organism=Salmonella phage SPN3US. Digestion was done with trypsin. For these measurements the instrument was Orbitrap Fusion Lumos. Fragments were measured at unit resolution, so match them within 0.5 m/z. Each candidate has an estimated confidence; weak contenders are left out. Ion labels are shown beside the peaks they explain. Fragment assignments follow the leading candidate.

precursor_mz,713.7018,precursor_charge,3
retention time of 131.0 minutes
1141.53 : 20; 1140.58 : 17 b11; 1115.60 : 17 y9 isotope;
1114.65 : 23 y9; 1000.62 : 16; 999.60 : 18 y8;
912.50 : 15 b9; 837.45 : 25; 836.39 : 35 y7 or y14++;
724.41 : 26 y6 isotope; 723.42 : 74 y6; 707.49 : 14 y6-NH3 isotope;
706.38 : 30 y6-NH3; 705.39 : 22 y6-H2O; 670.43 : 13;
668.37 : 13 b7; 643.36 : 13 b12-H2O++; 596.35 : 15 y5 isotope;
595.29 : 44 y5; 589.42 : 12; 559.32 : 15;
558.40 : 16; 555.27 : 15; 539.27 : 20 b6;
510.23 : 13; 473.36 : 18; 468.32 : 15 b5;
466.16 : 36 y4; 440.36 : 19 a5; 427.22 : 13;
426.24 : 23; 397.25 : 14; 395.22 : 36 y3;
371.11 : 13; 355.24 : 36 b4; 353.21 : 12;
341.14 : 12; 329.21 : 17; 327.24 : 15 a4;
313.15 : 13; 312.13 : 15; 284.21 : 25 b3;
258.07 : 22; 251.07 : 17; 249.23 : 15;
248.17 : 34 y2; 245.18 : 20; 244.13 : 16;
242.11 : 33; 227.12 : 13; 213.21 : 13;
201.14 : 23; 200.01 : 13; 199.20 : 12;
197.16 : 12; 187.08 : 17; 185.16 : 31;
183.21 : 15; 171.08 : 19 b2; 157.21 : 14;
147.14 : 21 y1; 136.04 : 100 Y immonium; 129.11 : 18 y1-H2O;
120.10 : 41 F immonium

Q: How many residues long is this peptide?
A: 19 residues in total.

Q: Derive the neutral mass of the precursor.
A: The neutral mass is 2138.084 Da, from (m/z − 1.00728) × 3.

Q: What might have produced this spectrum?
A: LGLALAEDEIDYLQEAFTK
Chance of being right: 99%

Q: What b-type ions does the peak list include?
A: b2, b3, b4, b5, b6, b7, b9 and b11.

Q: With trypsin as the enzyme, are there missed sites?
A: No, none.

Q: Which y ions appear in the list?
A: y1, y2, y3, y4, y5, y6, y8 and y9.

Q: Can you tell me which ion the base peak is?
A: It is Y immonium at m/z 136.04: the immonium ion of tyrosine.